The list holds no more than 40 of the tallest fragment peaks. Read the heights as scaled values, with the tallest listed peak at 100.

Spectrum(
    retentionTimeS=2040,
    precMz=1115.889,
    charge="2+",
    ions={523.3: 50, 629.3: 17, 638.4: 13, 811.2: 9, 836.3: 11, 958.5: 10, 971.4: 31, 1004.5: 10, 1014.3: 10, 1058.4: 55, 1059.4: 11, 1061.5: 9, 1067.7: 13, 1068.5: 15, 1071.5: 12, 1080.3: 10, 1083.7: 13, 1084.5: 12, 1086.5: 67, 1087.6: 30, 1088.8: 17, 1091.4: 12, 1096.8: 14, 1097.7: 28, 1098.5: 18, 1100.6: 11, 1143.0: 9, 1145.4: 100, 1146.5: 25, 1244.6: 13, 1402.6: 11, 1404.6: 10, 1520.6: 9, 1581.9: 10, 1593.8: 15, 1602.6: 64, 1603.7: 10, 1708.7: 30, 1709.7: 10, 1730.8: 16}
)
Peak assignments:
523.3,y4
811.2,y6
971.4,y7
1058.4,y8
1145.4,y9
1244.6,y10
1593.8,y13
638.4,b5
1086.5,b9
1708.7,b14
1068.5,b9-H2O
1402.6,b12-H2O
1059.4,y8 iso1
1087.6,b9 iso1
1146.5,y9 iso1
1709.7,b14 iso1
Ranking:
- TTC(+57.02)FQPTC(+47.98)VSSC(+57.02)C(+57.02)QPSC(+57.02)C(+57.02) [40%]

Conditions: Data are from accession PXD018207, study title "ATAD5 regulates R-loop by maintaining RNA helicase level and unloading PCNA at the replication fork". Species of origin: Homo sapiens. Conditions of this sample: strain: HEK293T; material: nuclear extract; extract: Strep-Tactin pull-down. Protein cleavage by trypsin. Instrument: Orbitrap Fusion Lumos (fragmentation by CID). MS2 resolution: low (0.5 m/z tolerance).